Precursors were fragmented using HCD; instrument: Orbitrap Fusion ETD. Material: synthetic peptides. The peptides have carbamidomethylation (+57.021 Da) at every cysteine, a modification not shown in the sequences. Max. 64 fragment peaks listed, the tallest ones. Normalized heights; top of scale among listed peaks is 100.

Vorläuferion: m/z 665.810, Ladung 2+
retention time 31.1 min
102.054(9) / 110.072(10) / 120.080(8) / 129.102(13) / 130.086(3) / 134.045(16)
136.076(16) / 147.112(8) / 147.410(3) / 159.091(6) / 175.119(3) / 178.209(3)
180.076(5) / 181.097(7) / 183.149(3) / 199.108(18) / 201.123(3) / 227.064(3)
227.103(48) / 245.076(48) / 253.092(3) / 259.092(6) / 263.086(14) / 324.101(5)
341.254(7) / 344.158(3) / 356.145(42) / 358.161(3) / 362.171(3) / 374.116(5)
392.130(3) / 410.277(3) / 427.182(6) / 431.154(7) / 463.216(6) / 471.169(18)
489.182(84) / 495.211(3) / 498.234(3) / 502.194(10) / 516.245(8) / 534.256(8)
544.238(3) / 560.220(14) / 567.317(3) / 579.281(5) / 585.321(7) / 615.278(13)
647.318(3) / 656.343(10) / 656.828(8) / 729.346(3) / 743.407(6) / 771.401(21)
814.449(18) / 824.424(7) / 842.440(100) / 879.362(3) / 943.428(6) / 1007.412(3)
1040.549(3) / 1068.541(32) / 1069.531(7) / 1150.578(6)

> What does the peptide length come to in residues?
11 residues.

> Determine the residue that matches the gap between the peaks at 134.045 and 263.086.
Gap: 129.041 | Match: glutamate (E) | Residue mass: 129.043

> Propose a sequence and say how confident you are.
KVIDEWAPEED
ID confidence: 99%

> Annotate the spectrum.
102.054: imm E
134.045: y1
159.091: imm W
199.108: int PE-28
227.103: int PE
245.076: y2-18
259.092: int EE
263.086: y2
341.254: b3
356.145: int PEE
358.161: int IDE
374.116: y3-18
392.130: y3
427.182: int APEE
431.154: int DEW
471.169: y4-18
489.182: y4
502.194: int DEWA
544.238: int IDEW
560.220: y5
567.317: b5-18
585.321: b5
743.407: a6
771.401: b6
814.449: a7
824.424: b7-18
842.440: b7
1040.549: a9
1068.541: b9
1069.531: b9 M+1

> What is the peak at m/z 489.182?
m/z 489.182 is due to y4, that is, the last 4 residues (PEED), charge 1+.

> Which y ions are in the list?
y1, y2, y3, y4 and y5.